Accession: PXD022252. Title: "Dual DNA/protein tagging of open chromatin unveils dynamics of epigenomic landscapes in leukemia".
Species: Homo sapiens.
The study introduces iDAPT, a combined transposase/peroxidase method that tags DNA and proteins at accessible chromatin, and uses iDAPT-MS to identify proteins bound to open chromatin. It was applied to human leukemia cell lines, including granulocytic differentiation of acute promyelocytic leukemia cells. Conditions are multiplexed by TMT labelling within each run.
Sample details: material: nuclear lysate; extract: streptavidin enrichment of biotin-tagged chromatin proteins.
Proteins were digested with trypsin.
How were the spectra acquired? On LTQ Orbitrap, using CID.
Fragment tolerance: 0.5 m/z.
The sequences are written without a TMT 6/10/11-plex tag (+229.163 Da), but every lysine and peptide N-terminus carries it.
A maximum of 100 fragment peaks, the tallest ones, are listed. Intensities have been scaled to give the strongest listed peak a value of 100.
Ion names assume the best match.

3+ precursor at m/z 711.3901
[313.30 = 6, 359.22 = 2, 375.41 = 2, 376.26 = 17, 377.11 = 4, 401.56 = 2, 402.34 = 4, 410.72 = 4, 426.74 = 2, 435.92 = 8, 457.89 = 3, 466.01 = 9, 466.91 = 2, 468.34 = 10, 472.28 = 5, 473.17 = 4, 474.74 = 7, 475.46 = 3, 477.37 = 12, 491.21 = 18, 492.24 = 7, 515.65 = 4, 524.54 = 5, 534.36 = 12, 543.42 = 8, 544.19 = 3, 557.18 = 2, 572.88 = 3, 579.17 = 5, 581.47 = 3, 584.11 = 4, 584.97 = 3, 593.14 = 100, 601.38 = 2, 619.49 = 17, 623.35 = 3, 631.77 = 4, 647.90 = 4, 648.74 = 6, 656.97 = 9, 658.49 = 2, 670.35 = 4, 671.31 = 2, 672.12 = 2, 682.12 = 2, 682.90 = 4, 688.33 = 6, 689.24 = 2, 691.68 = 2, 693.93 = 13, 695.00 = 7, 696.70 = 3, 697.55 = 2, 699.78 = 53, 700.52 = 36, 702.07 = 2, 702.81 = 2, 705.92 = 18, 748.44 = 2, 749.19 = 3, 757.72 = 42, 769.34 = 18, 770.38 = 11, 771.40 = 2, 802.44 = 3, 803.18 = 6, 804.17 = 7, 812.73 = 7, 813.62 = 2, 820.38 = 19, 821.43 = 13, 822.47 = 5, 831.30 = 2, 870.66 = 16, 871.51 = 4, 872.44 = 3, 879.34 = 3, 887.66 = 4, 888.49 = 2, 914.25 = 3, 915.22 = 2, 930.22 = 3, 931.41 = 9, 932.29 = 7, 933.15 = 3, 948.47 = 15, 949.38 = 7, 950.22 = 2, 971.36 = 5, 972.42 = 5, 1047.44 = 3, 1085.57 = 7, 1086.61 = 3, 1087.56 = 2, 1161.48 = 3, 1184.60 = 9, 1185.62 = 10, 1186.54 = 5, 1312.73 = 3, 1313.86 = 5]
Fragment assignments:
  593.14 b(9)^2+
  757.72 b(12)^2+
  820.38 y(5)
  769.34 b(5)
  491.21 y(2)
  619.49 y(3)
  376.26 y(1)
  948.47 y(6)
  477.37 b(7)-H2O^2+
  534.36 b(8)-H2O^2+
  770.38 b(5) isotope
  1184.60 b(9)
  931.41 y(6)-NH3
  656.97 b(10)^2+
  435.92 b(6)^2+
  949.38 y(6) isotope
  492.24 y(2) isotope
  1085.57 b(8)
  932.29 y(6)-NH3 isotope
  688.33 y(4)-H2O
  472.28 b(2)
  377.11 y(1) isotope
  631.77 y(9)^2+
  670.35 b(4)
  1086.61 b(8) isotope
  1312.73 b(10)
  1161.48 y(8)
  1047.44 y(7)
  689.24 y(4)-H2O isotope
  671.31 b(4) isotope
Likeliest peptide: ELPTVTTNVQNSQDK, probability 99%
Modifications: only the fixed ones; Calculated monoisotopic mass: 2131.1527 Da; Precursor error: -2.0 ppm; Share of listed intensity explained: 49%; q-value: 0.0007; Measured neutral mass: 2131.148 Da